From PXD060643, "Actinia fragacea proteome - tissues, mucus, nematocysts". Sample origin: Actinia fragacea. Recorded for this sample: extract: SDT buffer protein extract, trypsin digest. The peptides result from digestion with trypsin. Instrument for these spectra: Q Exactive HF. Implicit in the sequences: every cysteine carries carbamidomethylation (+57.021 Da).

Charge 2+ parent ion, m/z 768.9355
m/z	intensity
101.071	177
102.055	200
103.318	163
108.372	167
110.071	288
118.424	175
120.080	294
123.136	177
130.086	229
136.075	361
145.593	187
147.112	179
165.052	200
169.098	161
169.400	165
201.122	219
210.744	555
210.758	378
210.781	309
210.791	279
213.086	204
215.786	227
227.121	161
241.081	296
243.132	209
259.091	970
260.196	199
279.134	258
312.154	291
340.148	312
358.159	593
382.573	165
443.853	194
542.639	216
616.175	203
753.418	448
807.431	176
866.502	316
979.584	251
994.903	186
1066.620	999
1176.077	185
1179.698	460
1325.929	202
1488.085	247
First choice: EEVLSLLENHLLK
P(correct): 99%
Modifications: none
Monoisotopic mass: 1535.8559 Da
Mass error: +0.4 ppm
Intensity explained: 48%
Bond coverage: 8 of 12
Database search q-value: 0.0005
Protein match: 14-3-3-like protein 2 (LOC116301142, A0A6P8IGQ7)
Position in protein: 97-109
Measured neutral mass: 1535.856 Da
Fragment assignments: 147.112 -> y1+, 260.196 -> y2+, 753.418 -> y6+, 866.502 -> y7+, 979.584 -> y8+, 1066.620 -> y9+, 1179.698 -> y10+, 259.091 -> b2+, 358.159 -> b3+, 130.086 -> y1-NH3+, 241.081 -> b2-H2O+, 340.148 -> b3-H2O+, 102.055 -> a1+, 201.122 -> internal LS, 243.132 -> internal LE, 110.071 -> H immonium